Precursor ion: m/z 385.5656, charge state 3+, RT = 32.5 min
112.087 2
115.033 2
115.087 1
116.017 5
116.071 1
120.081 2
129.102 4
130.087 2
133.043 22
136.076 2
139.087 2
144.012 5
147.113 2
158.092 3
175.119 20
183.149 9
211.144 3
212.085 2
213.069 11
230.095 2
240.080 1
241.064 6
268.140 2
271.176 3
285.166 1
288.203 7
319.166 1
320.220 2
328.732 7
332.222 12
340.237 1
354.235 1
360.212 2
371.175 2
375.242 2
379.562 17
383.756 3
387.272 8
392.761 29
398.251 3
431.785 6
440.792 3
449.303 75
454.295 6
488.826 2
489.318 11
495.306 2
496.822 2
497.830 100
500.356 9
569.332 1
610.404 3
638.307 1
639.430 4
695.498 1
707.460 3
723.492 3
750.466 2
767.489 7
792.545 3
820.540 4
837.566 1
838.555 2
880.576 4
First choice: C(+57.02)PLQRLVLR (99%)
Formula: C50H91N17O12S; Calculated monoisotopic mass: 1153.6754 Da; Mass error: -0.4 ppm; Residues the ladder does not order: none
Fragment assignments:
112.087 2 imm. R-NH3
115.033 2 ?
115.087 1 ?
116.017 5 ?
116.071 1 ?
120.081 2 ?
129.102 4 ?
130.087 2 ?
133.043 22 a_1
136.076 2 ?
139.087 2 ?
144.012 5 ?
147.113 2 ?
158.092 3 y_1-NH3
175.119 20 y_1
183.149 9 PL-CO internal
211.144 3 PL internal
212.085 2 ?
213.069 11 ?
230.095 2 a_2
240.080 1 b_2-H2O
241.064 6 ?
268.140 2 ?
271.176 3 y_2-NH3
285.166 1 QR internal
288.203 7 y_2
319.166 1 b_5-H2O++
320.220 2 y_5-NH3++
328.732 7 y_5++
332.222 12 y_8+++
340.237 1 ?
354.235 1 ?
360.212 2 ?
371.175 2 b_3
375.242 2 ?
379.562 17 precursor-H2O+++
383.756 3 ?
387.272 8 y_3
392.761 29 y_6++
398.251 3 LQR internal
431.785 6 ?
440.792 3 y_7-NH3++
449.303 75 y_7++
454.295 6 ?
488.826 2 ?
489.318 11 y_8-NH3++
495.306 2 PLQR internal
496.822 2 ?
497.830 100 y_8++
500.356 9 y_4
569.332 1 ?
610.404 3 ?
638.307 1 b_5-NH3
639.430 4 y_5-NH3
695.498 1 ?
707.460 3 PLQRLV internal
723.492 3 ?
750.466 2 ?
767.489 7 y_6-NH3
792.545 3 ?
820.540 4 ?
837.566 1 ?
838.555 2 ?
880.576 4 y_7-NH3

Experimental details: Experimental condition: run type: standard. Precursors were fragmented using HCD. Source: synthetic peptides.